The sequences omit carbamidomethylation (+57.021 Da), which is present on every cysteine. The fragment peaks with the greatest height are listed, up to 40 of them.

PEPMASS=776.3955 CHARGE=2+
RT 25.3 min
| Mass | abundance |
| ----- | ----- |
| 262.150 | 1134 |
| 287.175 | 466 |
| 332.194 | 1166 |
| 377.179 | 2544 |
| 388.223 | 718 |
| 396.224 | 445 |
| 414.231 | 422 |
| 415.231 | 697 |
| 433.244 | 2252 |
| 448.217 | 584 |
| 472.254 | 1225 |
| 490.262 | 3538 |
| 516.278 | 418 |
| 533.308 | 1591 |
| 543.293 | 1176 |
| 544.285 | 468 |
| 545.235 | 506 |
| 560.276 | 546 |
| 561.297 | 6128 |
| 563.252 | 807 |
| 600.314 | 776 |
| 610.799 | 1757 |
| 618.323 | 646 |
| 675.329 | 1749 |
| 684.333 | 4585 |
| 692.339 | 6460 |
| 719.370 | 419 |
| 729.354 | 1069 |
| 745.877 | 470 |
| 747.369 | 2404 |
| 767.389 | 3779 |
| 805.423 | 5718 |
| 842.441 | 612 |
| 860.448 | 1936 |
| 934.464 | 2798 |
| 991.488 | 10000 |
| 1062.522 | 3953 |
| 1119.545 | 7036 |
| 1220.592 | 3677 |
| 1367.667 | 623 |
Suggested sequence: ALFTGAGELMALDSR
Estimated confidence: firm
Mods: none; Formula: C67H110N18O22S; Calculated monoisotopic mass: 1550.7763 Da; Bonds covered: 12 of 14; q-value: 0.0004; Taxon: Pichia kluyveri; Order taken from the database: A1-L2, S14-R15
Annotated peaks:
m/z 262.15: y2
m/z 332.19: b3
m/z 377.18: y3
m/z 415.23: b4-H2O
m/z 433.24: b4
m/z 472.25: b5-H2O
m/z 490.26: b5
m/z 533.31: a6
m/z 543.29: b6-H2O
m/z 560.28: y11^2
m/z 561.30: b6
m/z 600.31: b7-H2O
m/z 610.80: y12^2
m/z 618.32: b7
m/z 675.33: y13-H2O^2
m/z 684.33: y13^2
m/z 692.34: y6
m/z 719.37: a8
m/z 729.35: b8-H2O
m/z 747.37: b8
m/z 767.39: parent-H2O^2
m/z 805.42: y7
m/z 842.44: b9-H2O
m/z 860.45: b9
m/z 934.46: y8
m/z 991.49: b10
m/z 1062.52: b11
m/z 1119.55: y11
m/z 1220.59: y12
m/z 1367.67: y13

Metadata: Organisms in this study: Pichia kudriavzevii and Pichia kluyveri. The sample was digested using trypsin. Mass spectrometer: timsTOF Pro.